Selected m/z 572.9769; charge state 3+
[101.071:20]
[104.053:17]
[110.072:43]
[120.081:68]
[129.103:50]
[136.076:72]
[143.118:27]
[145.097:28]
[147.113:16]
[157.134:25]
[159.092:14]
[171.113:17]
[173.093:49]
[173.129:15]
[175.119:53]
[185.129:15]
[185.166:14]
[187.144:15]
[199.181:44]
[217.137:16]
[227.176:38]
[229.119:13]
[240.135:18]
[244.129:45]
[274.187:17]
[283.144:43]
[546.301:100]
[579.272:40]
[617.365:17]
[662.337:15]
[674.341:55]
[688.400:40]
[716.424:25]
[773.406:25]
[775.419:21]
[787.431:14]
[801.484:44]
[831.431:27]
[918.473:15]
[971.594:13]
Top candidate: KTESIDVLDGLGSNIR
Est. probability: 90%
Other candidates: none found
PTMs: none
Calculated mass: 1715.9054 Da
Mass error: +2.0 ppm
Bond coverage: 5 of 15
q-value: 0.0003
Protein: NADH-ubiquinone oxidoreductase 78 kDa subunit, mitochondrial (nuo78, P24918)
Taxon: Neurospora crassa
Neutral mass: 1715.909 Da
Order not fixed by the main ion series: K1-D6, D9-L11, G12-I15
Fragment matches:
y1	175.119
y5	546.301
b6	674.341
b7	773.406
y8	831.431

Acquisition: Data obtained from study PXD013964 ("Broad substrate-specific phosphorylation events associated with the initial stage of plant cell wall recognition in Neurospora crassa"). The sample derives from Neurospora crassa. Digestion of the proteins employed trypsin. Measurements were performed with Q Exactive as the instrument.